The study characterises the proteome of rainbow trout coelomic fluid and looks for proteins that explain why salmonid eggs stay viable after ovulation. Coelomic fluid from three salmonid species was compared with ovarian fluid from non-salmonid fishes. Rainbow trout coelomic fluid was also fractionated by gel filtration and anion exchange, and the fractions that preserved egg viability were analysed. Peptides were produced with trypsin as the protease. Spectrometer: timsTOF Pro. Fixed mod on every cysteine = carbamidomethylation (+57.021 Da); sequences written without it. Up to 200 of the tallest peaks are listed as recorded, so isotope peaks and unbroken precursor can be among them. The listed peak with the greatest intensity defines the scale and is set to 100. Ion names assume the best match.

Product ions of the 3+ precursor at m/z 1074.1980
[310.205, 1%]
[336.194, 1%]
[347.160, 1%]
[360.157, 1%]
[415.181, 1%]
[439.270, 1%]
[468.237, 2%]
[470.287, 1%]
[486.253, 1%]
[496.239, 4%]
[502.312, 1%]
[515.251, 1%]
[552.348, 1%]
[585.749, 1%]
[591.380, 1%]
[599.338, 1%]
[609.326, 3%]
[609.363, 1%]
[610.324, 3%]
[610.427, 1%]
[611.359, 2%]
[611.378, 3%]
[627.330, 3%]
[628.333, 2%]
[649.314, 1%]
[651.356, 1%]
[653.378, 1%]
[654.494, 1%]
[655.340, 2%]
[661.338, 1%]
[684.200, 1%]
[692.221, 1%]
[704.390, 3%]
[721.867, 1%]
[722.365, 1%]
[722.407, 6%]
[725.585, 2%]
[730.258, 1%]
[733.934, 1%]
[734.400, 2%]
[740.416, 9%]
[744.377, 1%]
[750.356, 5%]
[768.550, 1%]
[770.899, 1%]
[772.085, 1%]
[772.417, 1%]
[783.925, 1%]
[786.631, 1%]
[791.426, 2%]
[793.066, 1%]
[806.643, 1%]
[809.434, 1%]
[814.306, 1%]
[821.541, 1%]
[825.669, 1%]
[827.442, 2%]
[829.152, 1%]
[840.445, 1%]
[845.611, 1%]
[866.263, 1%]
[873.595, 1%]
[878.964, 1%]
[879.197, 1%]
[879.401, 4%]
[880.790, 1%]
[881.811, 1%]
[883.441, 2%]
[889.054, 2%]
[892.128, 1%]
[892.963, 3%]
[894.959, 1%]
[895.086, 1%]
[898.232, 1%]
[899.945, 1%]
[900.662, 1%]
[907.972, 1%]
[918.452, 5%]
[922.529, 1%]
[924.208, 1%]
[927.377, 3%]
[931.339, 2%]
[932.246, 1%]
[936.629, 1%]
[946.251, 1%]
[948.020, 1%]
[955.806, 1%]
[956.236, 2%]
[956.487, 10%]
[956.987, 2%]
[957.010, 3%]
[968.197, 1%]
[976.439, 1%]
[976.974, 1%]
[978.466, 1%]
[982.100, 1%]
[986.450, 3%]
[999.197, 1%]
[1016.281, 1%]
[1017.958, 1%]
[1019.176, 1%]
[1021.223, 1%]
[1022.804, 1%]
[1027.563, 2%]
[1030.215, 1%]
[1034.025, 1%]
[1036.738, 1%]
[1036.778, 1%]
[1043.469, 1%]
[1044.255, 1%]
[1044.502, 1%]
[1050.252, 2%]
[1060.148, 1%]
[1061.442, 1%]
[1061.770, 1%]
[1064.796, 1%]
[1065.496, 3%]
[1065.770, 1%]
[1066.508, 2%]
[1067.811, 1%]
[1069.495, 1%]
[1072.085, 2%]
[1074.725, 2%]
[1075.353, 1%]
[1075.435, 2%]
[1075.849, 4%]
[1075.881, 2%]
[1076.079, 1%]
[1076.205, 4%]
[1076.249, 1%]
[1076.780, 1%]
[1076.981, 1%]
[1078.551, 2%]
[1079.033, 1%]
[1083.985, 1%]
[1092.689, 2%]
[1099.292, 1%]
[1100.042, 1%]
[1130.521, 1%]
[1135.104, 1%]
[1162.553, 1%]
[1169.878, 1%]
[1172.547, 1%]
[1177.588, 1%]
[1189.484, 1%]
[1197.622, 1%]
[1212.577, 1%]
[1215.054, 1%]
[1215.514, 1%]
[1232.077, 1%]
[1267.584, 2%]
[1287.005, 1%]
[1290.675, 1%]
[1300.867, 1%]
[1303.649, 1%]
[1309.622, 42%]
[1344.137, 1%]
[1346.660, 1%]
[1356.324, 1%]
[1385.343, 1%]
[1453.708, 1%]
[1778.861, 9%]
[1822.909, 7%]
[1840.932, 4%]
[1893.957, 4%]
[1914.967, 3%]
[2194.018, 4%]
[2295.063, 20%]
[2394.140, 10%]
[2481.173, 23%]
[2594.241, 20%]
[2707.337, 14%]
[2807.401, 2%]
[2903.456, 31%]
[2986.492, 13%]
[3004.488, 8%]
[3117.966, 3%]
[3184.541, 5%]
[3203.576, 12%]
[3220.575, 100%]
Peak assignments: 649.314 -> y6, 750.356 -> y7 +T, 879.401 -> y8 +E, 978.466 -> y9 +V, 1065.496 -> y10 +S, 1212.577 -> y11 +F, 1309.622 -> y12 +P, 1778.861 -> y17, 918.452 -> y18^2 +G, 2194.018 -> y21 +DKD, 2295.063 -> y22 +T, 2394.140 -> y23 +V, 2481.173 -> y24 +S, 2594.241 -> y25 +L, 2707.337 -> y26 +L, 2903.456 -> y28 +PV, 3004.488 -> y29 +T, 415.181 -> b4, 627.330 -> b6 +VL, 740.416 -> b7 +L, 827.442 -> b8 +S, 1027.563 -> b10 +VT, 721.867 -> b14^2, 1840.932 -> b18, 956.487 -> b19^2 +A, 1078.551 -> b21^2 +PF, 1232.077 -> y24-18^2, 2986.492 -> y29-18, 496.239 -> b5-18, 609.326 -> b6-18, 722.407 -> b7-18, 809.434 -> b8-18, 883.441 -> b17-18^2, 1822.909 -> b18-18, 1893.957 -> b19-18, 599.338 -> a6, 3220.575 -> parent, 610.324 -> b6-18 isotope, 628.333 -> b6 isotope, 722.365 -> b14^2 isotope, 956.987 -> b19^2 isotope, 1066.508 -> y10 isotope
Peptide matches: {"ESTPVLLSVTDKDGPPFGAPFSVETQGETSK": 0.99}
Theoretical neutral mass: 3219.5823 Da; Explained intensity: 66%; Bond coverage: 19 of 30; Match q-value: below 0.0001; Neutral mass: 3219.572 Da; Order not fixed by the main ion series: E1-S2, D11-D13, P15-G18, Q26-K31